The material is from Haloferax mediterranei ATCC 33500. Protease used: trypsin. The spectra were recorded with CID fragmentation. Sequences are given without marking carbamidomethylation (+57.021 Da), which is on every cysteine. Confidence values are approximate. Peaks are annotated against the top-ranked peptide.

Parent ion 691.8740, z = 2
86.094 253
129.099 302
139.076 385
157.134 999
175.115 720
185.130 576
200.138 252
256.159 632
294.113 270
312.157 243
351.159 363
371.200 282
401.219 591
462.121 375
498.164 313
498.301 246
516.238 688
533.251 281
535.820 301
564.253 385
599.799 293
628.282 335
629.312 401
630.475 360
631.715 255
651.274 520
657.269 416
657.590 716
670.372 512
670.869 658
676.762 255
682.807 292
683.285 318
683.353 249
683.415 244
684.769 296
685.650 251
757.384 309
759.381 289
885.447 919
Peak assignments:
* 157.134 = a2
* 885.447 = y7
* 516.238 = y4
* 401.219 = y3
* 185.130 = b2
* 757.384 = y6
* 86.094 = imm L/I
* 683.353 = precursor-NH3^2+
* 498.301 = b5
Candidate: AIAAK(carb)QQIDPER, 0.40
Observed mass: 1381.733 Da